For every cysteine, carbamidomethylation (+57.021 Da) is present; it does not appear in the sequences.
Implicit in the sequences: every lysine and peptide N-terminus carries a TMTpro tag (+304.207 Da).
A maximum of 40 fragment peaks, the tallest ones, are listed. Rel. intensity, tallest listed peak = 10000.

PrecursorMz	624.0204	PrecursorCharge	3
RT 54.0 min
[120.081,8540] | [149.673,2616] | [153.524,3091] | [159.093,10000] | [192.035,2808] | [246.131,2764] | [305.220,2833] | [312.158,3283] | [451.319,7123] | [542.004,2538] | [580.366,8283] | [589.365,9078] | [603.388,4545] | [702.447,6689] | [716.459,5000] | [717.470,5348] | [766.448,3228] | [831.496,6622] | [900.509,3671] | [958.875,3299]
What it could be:
- GLNLECLWEK: 99%
Mods: only the fixed ones | Calculated mass: 1869.0316 Da | Share of listed intensity explained: 50% | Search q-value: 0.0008 | Protein: Serine/threonine-protein kinase LMTK3 (Lmtk3, Q5XJV6) | Residues: 474-483 | Residues whose order the peaks leave open: G1-N3, C6-L7
Peak labels:
[120.081,8540] = ? | [149.673,2616] = ? | [153.524,3091] = ? | [159.093,10000] = imm. W | [192.035,2808] = ? | [246.131,2764] = ? | [305.220,2833] = ? | [312.158,3283] = ? | [451.319,7123] = y1 | [542.004,2538] = ? | [580.366,8283] = y2 | [589.365,9078] = b3 | [603.388,4545] = ? | [702.447,6689] = b4 | [716.459,5000] = ? | [717.470,5348] = ? | [766.448,3228] = y3 | [831.496,6622] = b5 | [900.509,3671] = ? | [958.875,3299] = ?

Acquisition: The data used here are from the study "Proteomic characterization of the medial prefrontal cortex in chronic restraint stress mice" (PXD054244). Organism(s): Mus musculus. Sample conditions: material: medial prefrontal cortex. Proteins were digested with trypsin. Acquired on Orbitrap Fusion Lumos.